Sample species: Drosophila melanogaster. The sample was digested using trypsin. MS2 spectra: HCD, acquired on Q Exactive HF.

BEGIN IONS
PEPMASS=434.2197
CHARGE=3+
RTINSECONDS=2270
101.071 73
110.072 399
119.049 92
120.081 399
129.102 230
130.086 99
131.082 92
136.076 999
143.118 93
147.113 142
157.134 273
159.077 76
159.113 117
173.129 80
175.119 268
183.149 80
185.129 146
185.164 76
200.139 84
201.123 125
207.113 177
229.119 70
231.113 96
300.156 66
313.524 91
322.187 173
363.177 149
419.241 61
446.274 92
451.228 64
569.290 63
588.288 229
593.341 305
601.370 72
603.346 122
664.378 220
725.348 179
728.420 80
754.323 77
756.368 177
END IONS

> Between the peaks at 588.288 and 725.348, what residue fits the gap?
The spacing comes out at 137.060. That corresponds to histidine (H), residue mass 137.059.

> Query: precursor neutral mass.
A neutral mass of 1299.637 Da follows from (m/z − 1.00728) × 3.

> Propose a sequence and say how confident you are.
YADLLHHEFR
Confidence in the match: 99%
Next best: nothing close

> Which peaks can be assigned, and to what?
110.072 imm H; 120.081 imm F; 136.076 imm Y; 175.119 y1; 201.123 int(DL-CO); 207.113 a2; 229.119 int(DL); 300.156 int(ADL); 322.187 y2; 363.177 y5++; 451.228 y3; 569.290 y9++; 588.288 y4; 725.348 y5

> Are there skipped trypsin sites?
No missed cleavages.

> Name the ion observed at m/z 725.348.
The m/z 725.348 peak is y5, meaning the last 5 residues (HHEFR), charge 1+.

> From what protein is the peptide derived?
Cathepsin L1 (CtsL1, Q95029), residues 111 to 120; the same sequence is also encoded elsewhere (other genes: 1).

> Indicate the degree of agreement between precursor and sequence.
The theoretical value, m/z 434.2193, yields a relative error of +1.0 ppm.